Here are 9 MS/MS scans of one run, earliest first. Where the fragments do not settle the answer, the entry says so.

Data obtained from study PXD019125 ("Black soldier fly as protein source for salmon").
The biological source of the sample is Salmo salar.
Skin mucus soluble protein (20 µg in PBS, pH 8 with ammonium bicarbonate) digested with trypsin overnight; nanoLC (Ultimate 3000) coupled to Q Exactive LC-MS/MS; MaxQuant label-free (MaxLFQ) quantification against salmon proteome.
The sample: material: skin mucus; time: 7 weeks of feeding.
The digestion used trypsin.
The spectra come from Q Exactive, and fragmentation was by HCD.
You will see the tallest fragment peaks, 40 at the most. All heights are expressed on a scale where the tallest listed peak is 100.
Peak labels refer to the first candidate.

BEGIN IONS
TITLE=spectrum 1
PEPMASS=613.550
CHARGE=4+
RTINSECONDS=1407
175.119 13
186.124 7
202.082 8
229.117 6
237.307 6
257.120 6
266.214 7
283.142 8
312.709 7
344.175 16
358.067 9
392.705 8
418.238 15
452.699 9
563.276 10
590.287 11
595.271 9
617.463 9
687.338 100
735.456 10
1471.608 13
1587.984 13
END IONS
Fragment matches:
175.119: y1 +R
418.238: y4 +SGV
590.287: y6 +GD
687.338: y7 +P
344.175: y7^2+
202.082: b2 +SN
229.117: internal LD
Suggested sequence: SNPSHLRELDLSYNHPGDSGVR as its M+1 isotope, 55%

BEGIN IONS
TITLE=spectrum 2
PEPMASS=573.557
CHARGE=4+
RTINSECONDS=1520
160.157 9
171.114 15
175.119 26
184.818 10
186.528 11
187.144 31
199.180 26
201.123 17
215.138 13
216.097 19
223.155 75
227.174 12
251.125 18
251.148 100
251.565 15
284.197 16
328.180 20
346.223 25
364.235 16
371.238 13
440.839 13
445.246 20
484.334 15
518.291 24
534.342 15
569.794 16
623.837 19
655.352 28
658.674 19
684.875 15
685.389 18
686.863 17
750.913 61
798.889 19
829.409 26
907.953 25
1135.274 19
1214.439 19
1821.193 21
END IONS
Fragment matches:
518.291: y5
655.352: y6 +H
328.180: y6^2+
684.875: y13^2+
829.409: y16^2+ +SSD
251.148: b2 +HL
364.235: b3 +L
534.342: b5 +IG
658.674: b19^3+
201.123: y2-NH3
569.794: y11-NH3^2+
346.223: b3-H2O
223.155: a2
171.114: internal IG
199.180: internal LL-CO
227.174: internal LL
284.197: internal LIG
Suggested sequence: HLLIGVSSDRGLC(cam)GAVHSNVAK as its M+1 isotope, 90%
Chemical formula: C97H164N32O30S
Matched intensity: 52%
Bonds covered: 8 of 21

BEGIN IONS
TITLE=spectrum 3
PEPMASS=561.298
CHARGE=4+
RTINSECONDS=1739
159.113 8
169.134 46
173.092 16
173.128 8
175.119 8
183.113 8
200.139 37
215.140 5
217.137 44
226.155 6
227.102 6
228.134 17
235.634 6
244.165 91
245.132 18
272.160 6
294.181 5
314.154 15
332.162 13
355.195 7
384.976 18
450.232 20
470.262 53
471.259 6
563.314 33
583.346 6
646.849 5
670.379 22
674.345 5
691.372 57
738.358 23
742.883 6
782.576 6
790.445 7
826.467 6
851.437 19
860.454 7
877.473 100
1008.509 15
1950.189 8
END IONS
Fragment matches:
244.165: y2 +PK
470.262: y4 +PE
235.634: y4^2+
583.346: y5 +L
670.379: y6 +S
228.134: b2 +NL
742.883: b13^2+
226.155: y2-H2O
355.195: y3-H2O
200.139: a2
Suggested sequence: NLEDAKKITIENDSSLPEPK as its M+1 isotope, 90%
Chemical formula: C96H161N25O36
Matched intensity: 32%
Bonds covered: 6 of 19

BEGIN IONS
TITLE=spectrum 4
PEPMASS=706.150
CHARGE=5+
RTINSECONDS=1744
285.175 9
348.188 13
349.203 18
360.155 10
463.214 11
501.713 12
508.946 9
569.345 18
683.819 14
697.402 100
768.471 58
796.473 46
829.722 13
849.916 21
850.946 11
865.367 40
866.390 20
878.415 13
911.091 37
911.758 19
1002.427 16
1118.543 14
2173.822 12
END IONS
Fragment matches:
348.188: y4
463.214: y5 +D
865.367: y9
1002.427: y10 +H
501.713: y10^2+
878.415: y25^3+
569.345: b5
285.175: b5^2+
697.402: b6 +Q
349.203: b6^2+
796.473: b7 +V
768.471: a7
360.155: internal PFD
Suggested sequence: IARVEQVPFDSSALHTNKTMVAQHGMVDDGSGK as its M+1 isotope, 85%
Chemical formula: C149H241N45O50S2
Matched intensity: 68%
Bonds covered: 8 of 32

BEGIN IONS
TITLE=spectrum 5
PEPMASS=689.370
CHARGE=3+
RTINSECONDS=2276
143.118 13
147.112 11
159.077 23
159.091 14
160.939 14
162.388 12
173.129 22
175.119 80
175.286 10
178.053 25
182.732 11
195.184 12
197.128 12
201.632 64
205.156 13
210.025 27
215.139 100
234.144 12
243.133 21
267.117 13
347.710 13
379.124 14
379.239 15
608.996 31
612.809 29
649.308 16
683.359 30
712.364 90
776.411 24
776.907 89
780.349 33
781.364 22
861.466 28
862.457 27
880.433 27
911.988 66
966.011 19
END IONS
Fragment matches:
175.119: y1 +R
201.632: y3^2+ +AR
712.364: y12^2+
776.411: y13^2+ +K
861.466: y15^2+ +GL
911.988: y16^2+ +T
243.133: b2 +EL
215.139: a2
683.359: precursor-NH3^3+
159.077: internal TG
776.907: y13^2+ M+1
Suggested sequence: ELTGLKSLYETELADARR as its M+1 isotope, 90%
Chemical formula: C89H149N25O31
Matched intensity: 57%
Bonds covered: 6 of 17

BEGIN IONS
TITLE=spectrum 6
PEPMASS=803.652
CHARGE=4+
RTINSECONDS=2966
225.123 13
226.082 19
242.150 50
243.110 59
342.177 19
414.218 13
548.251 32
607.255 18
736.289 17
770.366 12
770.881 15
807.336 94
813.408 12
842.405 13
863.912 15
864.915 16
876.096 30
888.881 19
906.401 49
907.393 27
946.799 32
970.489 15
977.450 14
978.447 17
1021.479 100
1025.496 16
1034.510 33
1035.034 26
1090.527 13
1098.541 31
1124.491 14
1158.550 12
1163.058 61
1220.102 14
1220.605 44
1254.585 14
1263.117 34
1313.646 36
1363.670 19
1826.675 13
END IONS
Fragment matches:
863.912: y14^2+
1098.541: y18^2+
1163.058: y19^2+ +E
813.408: y20^3+ +L
1263.117: y21^2+ +S
1313.646: y22^2+ +T
876.096: y22^3+
242.150: b2 +LQ
1025.496: y17-NH3^2+
225.123: b2-NH3
1254.585: b11-NH3
1220.605: b21-H2O^2+
Suggested sequence: LQDQVTSLEEQLVSLRSDMERQGQEYK as its M+2 isotope, 90%
Chemical formula: C134H221N39O50S
Matched intensity: 32%
Bonds covered: 7 of 26

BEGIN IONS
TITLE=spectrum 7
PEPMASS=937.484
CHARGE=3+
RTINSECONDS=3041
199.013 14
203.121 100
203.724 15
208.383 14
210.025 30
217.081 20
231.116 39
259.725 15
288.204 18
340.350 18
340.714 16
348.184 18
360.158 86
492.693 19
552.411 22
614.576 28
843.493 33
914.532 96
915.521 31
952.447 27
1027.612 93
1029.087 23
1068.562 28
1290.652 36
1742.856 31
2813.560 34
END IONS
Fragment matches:
288.204: y2 +LR
843.493: y7
914.532: y8 +A
1027.612: y9 +L
1068.562: y19^2+
1290.652: y23^2+
231.116: b2 +MV
360.158: b3 +E
203.121: a2
217.081: internal ES
Suggested sequence: MVEIDSAGTKQ(deam)DYESKLAEALIELR, 45%; or MVEIDSAGTKQDYESKLAEALIELR as its M+1 isotope, 45%
A deamidated peptide is hard to tell from a heavier isotope of the unmodified one.

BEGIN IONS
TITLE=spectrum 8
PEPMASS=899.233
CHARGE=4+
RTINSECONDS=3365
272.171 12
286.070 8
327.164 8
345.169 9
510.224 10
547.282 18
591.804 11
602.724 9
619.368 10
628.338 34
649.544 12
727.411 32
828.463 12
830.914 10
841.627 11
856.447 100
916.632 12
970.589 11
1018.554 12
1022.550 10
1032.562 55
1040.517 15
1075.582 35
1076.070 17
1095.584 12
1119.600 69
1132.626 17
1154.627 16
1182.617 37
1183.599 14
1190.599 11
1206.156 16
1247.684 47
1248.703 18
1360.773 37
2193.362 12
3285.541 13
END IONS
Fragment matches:
1032.562: y8
1119.600: y9 +S
1247.684: y10 +K
1360.773: y11 +L
1018.554: y17^2+
1075.582: y18^2+ +N
628.338: b6
727.411: b7 +V
856.447: b8 +E
1040.517: b10 +PS
1182.617: b12 +AA
591.804: b12^2+
547.282: b11-H2O^2+
828.463: a8
327.164: internal PSAA
Suggested sequence: ATRAVEVEPSAAFLNTNDVFVLKSPNTVFLWR as its M+2 isotope, 75%; or ATRAVEVEPSAAFLN(deam)TNDVFVLKSPNTVFLWR as its M+1 isotope, 15%
A deamidated peptide is hard to tell from a heavier isotope of the unmodified one.

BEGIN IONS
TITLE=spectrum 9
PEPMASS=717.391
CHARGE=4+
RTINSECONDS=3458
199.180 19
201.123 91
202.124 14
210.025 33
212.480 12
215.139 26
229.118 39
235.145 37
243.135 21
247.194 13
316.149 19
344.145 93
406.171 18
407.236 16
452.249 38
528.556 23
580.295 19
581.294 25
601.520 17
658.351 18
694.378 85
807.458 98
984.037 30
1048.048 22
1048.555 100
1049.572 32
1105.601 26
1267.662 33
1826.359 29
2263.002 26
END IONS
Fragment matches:
452.249: y4
581.294: y5 +E
694.378: y6 +L
807.458: y7 +I
1267.662: y11
1048.048: y19^2+
201.123: b2 +IS
316.149: internal SLD
344.145: internal LDD
1048.555: y19^2+ M+1
Suggested sequence: ISLDDLIEGSQLKKGESMLILEGTFK as its M+2 isotope, 85%
Chemical formula: C127H214N30O42S
Matched intensity: 56%
Bonds covered: 7 of 25